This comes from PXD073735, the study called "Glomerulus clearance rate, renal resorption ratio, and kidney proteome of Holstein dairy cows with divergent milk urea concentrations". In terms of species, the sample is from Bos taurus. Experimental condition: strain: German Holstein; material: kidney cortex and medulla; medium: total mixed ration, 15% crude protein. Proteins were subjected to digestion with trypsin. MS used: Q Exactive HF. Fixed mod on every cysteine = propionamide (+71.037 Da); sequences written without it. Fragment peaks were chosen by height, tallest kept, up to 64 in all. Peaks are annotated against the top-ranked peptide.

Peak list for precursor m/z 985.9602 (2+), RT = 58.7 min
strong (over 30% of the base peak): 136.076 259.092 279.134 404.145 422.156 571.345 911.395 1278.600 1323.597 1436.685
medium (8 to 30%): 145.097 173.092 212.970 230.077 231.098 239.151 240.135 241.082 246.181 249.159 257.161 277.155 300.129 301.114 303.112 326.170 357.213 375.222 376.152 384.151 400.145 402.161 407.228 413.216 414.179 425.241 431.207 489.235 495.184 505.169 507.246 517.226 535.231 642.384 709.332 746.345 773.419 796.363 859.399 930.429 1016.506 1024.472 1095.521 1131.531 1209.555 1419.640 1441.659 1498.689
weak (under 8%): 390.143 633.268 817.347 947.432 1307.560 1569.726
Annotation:
y2+ 279.134
y3+ 407.228
y5+ 709.332
y6+ 796.363
y7+ 911.395
y8+ 1024.472
y9+ 1095.521
y10+ 1209.555
y11+ 1323.597
y12+ 1436.685
b2+ 259.092
b3+ 422.156
b4+ 535.231
b8+ 947.432
y12-NH3+ 1419.640
b2-H2O+ 241.082
b3-H2O+ 404.145
b4-H2O+ 517.226
b8-NH3+ 930.429
a2+ 231.098
a4+ 507.246
int. YI-CO 249.159
int. QK 257.161
int. YI 277.155
int. NNA 300.129
int. CQ 303.112
int. SCQ 390.143
int. LNNA 413.216
int. CQK 431.207
int. DSCQ 505.169
Y immonium 136.076
Proposed sequence: EEYILNNAIDSCQKPY, 99%
Molecular formula: C86H131N21O30S
Backbone bonds with an ion: 12 of 15
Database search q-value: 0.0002
From protein: 3-hydroxyisobutyryl-CoA hydrolase, mitochondrial (HIBCH, Q2HJ73)
Measured neutral mass: 1969.906 Da
Peptide ends: one end was not made by the enzyme
Residues whose order the peaks leave open: C12-Q13, P15-Y16